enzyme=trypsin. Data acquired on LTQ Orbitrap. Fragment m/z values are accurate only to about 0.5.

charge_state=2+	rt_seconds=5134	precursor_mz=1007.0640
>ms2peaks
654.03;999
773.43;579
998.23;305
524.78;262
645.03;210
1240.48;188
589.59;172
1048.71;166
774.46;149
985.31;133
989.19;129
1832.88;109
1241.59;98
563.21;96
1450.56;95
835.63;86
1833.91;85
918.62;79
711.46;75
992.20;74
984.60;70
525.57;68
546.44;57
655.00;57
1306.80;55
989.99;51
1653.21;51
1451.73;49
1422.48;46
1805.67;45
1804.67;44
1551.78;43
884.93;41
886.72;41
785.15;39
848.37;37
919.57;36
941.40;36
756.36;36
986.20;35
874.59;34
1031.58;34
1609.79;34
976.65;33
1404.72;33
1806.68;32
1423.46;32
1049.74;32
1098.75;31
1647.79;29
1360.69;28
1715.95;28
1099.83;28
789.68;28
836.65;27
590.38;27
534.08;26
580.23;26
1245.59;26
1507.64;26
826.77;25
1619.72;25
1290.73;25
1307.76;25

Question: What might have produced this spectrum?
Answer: MLVTFDEELR(+6)PLPVSVR(+6)
ID confidence: 99%

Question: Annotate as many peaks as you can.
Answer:
* 524.78 = y9^2
* 563.21 = y5
* 589.59 = y10^2
* 645.03 = y11-H2O^2
* 654.03 = y11^2
* 711.46 = y12^2
* 756.36 = y7-NH3
* 773.43 = y7
* 774.46 = y7 13C
* 835.63 = y14^2
* 884.93 = y15^2
* 918.62 = y8-NH3
* 919.57 = y8-NH3 13C
* 941.40 = y16^2
* 998.23 = precursor-H2O^2
* 1031.58 = y9-NH3
* 1048.71 = y9
* 1049.74 = y9 13C
* 1240.48 = b10
* 1241.59 = b10 13C
* 1306.80 = y11
* 1307.76 = y11 13C
* 1404.72 = y12-NH3
* 1450.56 = b12
* 1451.73 = b12 13C
* 1551.78 = y13-NH3
* 1715.95 = b15-H2O
* 1832.88 = b16
* 1833.91 = b16 13C

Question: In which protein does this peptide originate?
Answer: 26S proteasome non-ATPase regulatory subunit 2 (Psmd2, Q8VDM4), residues 829 to 845.